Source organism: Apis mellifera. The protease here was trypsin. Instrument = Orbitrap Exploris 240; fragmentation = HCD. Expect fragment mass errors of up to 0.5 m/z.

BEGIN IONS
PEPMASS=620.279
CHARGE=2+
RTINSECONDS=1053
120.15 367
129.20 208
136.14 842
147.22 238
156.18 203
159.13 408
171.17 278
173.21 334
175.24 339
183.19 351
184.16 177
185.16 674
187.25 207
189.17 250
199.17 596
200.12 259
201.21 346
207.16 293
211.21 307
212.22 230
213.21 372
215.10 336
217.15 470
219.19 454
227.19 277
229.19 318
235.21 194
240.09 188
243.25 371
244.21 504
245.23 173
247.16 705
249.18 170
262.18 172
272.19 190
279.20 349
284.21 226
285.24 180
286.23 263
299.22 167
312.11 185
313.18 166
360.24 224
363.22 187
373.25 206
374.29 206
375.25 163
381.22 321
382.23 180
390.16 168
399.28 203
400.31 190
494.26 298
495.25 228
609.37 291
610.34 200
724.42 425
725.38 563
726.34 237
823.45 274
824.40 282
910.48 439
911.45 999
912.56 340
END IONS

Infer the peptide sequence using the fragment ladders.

A neutral mass of 1238.543 Da follows from the precursor at m/z 620.279 with charge 2+.

y ions read from the C-terminal end; the starting point is water plus a proton (19.018):
y1 175.24: +156.22 = R
y2 262.18: +86.94 = S
y3 363.22: +101.04 = T
y4 494.26: +131.04 = M
y5 609.37: +115.11 = D
y6 724.42: +115.05 = D
y7 823.45: +99.03 = V
y8 910.48: +87.03 = S
Last y -> MH+ (whole peptide): 329.07 = a stretch that the mass alone does not identify

So far the sequence reads [gap 329.07]SVDDMTSR, with masses in place of the unread parts.

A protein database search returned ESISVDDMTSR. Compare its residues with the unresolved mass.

329.07: ESI, 329.159 by calculation
The whole peptide comes to 1238.545 Da, against 1238.543 measured.

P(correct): 99%
Fragment annotation: y1 at 175.24, a2 at 189.17, b2-H2O at 199.17, b2 at 217.15, y2 at 262.18, b3-H2O at 312.11, y3 at 363.22, b4-H2O at 399.28, y4 at 494.26, y5 at 609.37, y6 at 724.42, y7 at 823.45, y8 at 910.48